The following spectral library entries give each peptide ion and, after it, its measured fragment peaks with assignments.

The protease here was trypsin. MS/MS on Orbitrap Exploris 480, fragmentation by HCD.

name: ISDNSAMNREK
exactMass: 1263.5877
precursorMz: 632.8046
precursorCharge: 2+
mz: [576.263, 1151.521, 748.378, 835.407, 1064.487, 677.343, 532.747, 624.299, 475.234, 949.459, 623.812, 173.129, 1134.490, 567.744, 546.299, 623.336, 129.103, 201.125, 110.072, 980.458, 624.793, 1047.458, 285.137, 1135.479, 567.256, 615.294, 147.114, 559.258, 317.112, 1118.487, 418.205, 932.436, 615.782, 235.121, 600.838, 1162.489, 614.829, 1136.516, 316.149, 614.323, 989.445, 918.381, 258.148, 1133.510, 430.277, 175.120, 268.109, 386.133, 385.174, 834.386, 404.142, 183.113, 1046.502, 203.616, 524.727, 480.721, 127.952]
intensity: [100, 53, 48, 40, 40, 38, 38, 36, 36, 33, 32, 25, 23, 18, 17, 16, 16, 16, 15, 15, 14, 13, 13, 11, 11, 10, 9, 9, 9, 9, 9, 8, 8, 8, 7, 6, 6, 6, 6, 5, 5, 5, 5, 5, 5, 5, 5, 5, 5, 5, 4, 4, 4, 4, 4, 4, 4]
assignment: ["y10++", "y10", "y6", "y7", "y9", "y5", "y9++", "p-NH3++", "y8++", "y8", null, "a2", "y10-NH3", "y10-NH3++", "y4", null, "y1-H2O", "b2", null, null, null, "y9-NH3", null, null, "y10-H2O++", null, "y1", null, "internal-SDN", "b10", "y7++", "y8-NH3", null, null, null, null, null, null, "b3", null, "b9", null, "y2-H2O", "y10-H2O", null, null, null, null, null, null, "internal-SDNS", "b2-H2O", null, null, null, null, null]
Estimated probability: 0.99

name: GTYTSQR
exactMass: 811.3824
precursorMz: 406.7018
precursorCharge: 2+
mz: [491.259, 136.076, 654.324, 390.211, 129.103, 131.082, 159.077, 113.072, 237.125, 384.150, 175.120, 265.121, 636.316, 398.146, 147.114, 397.699, 110.072, 318.662, 571.287, 373.183, 244.167, 473.246, 303.182, 389.191, 358.163, 553.273, 192.103, 326.022, 141.067, 252.831, 281.880, 124.420, 259.061, 319.629, 345.688, 342.631, 226.156, 118.048, 108.783, 163.764]
intensity: [100, 88, 82, 51, 28, 28, 20, 18, 16, 15, 15, 12, 12, 11, 9, 9, 9, 9, 8, 8, 8, 7, 6, 6, 6, 5, 5, 5, 5, 5, 5, 5, 5, 5, 4, 4, 4, 4, 4, 4]
assignment: ["y4", "Y immonium", "y5", "y3", null, "a2", "b2", null, "y4-H2O++", null, "y1", "internal-TY", "y5-H2O", null, null, "p-H2O++", null, "y5-H2O++", null, "y3-NH3", null, "y4-H2O", "y2", null, null, null, null, null, "b2-H2O", null, null, null, null, null, null, null, null, null, null, null]
Estimated probability: 0.99

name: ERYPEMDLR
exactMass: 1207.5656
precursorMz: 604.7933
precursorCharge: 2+
mz: [288.205, 921.382, 175.120, 595.789, 540.273, 760.371, 923.427, 269.127, 286.152, 832.453, 849.398, 129.103, 903.372, 662.345, 675.313, 201.124, 498.798, 136.076, 534.271, 473.170, 792.331, 904.360, 800.451, 159.078, 102.379, 380.688, 271.178, 921.623, 229.119, 147.114, 1034.476, 948.488, 691.385, 251.115, 449.215, 218.151, 203.105, 587.286, 102.055, 112.088, 227.104, 544.776, 362.208, 819.443, 696.340, 807.357, 793.345, 463.251, 381.185, 116.071, 953.432, 820.465, 1024.471, 586.301, 734.796, 331.236, 573.301, 204.136, 157.134, 567.953, 824.371, 535.781, 112.886, 158.094]
intensity: [100, 87, 13, 13, 12, 11, 11, 8, 7, 7, 7, 7, 7, 6, 5, 5, 4, 4, 4, 4, 4, 3, 3, 3, 3, 3, 3, 3, 3, 3, 2, 2, 2, 2, 2, 2, 2, 2, 2, 2, 2, 2, 2, 2, 2, 2, 2, 2, 2, 1, 1, 1, 1, 1, 1, 1, 1, 1, 1, 1, 1, 1, 1, 1]
assignment: ["y2", "b7", "y1", "p-H2O++", "y8++", "y6", "y7", "b2-NH3", "b2", null, null, null, "b7-H2O", null, "b5", "internal-DL-CO", null, "Y immonium", "y4", "internal-PEMD", null, "b7-NH3", null, null, null, "y6++", "y2-NH3", null, "internal-DL", null, "b8", null, null, null, "b3", null, null, null, "a1", "R-NH3 immonium", "internal-PE", null, null, null, null, null, null, null, null, null, null, null, null, null, null, null, null, null, null, null, null, null, null, "y1-NH3"]
Estimated probability: 0.99

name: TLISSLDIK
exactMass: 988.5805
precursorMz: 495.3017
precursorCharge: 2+
mz: [187.145, 775.461, 662.375, 215.140, 524.779, 129.103, 516.268, 260.198, 403.185, 120.081, 143.119, 461.284, 575.342, 498.261, 201.124, 147.113, 141.103, 101.072, 822.452, 185.093, 213.089, 375.226, 272.177, 316.153, 492.302, 197.130, 175.120, 715.417, 360.238, 820.458, 701.279, 270.147, 199.110, 130.087, 199.182, 187.167, 629.358, 171.114, 592.348, 757.444, 488.289, 554.210, 187.111, 300.170, 229.119, 187.090, 636.278, 173.130, 131.083, 888.540, 582.288, 662.234, 889.516, 983.605, 644.366, 169.099, 159.093, 631.847, 420.881, 294.182, 774.391, 346.246, 342.133, 183.113]
intensity: [100, 66, 47, 37, 19, 15, 15, 14, 13, 12, 10, 9, 9, 7, 7, 7, 6, 6, 6, 6, 6, 6, 5, 5, 5, 4, 4, 4, 4, 4, 3, 3, 3, 3, 3, 3, 3, 3, 3, 3, 3, 3, 3, 3, 3, 3, 3, 3, 3, 3, 2, 2, 2, 2, 2, 2, 2, 2, 2, 2, 2, 2, 2, 2]
assignment: ["a2", "y7", "y6", "b2", null, "y1-H2O", null, "y2", "internal-SSLD", null, null, null, "y5", null, "internal-IS", "y1", null, null, null, null, null, "y3", null, "internal-SLD", null, "b2-H2O", null, null, null, null, null, null, null, "y1-NH3", null, null, null, null, null, "y7-H2O", null, null, null, null, "internal-LD", null, null, "internal-IS-CO", null, "y8", null, null, null, null, "y6-H2O", null, null, null, null, null, null, null, null, "internal-IS-H2O"]
Estimated probability: 0.99

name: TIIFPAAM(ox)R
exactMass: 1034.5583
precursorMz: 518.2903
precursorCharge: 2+
mz: [710.340, 187.145, 215.140, 561.283, 497.285, 823.423, 214.119, 757.436, 563.266, 821.439, 708.354, 548.323, 644.355, 120.082, 129.103, 233.167, 281.146, 464.207, 234.147, 779.395, 175.121, 774.433, 226.121, 115.087, 349.177, 104.054, 328.224, 136.077, 778.404, 110.072, 665.304, 186.125, 143.119, 773.448, 261.161, 534.254, 749.377, 147.114, 185.167, 171.115, 130.088, 169.135, 249.568, 120.488]
intensity: [100, 92, 65, 58, 55, 54, 47, 40, 39, 39, 34, 34, 27, 25, 24, 23, 20, 17, 17, 16, 16, 15, 14, 13, 12, 12, 11, 11, 10, 10, 10, 9, 9, 8, 8, 7, 7, 7, 6, 6, 6, 6, 5, 5]
assignment: [null, "a2", "b2", "y5", "y5-CH4SO", null, null, "y7-CH4SO", null, "y7", "y6", null, "y6-CH4SO", "F immonium", null, null, "y5++", null, null, null, "y1", null, null, null, null, "M immonium", "b3", null, null, null, null, null, null, null, null, null, null, null, null, null, null, null, null, null]
Estimated probability: 0.98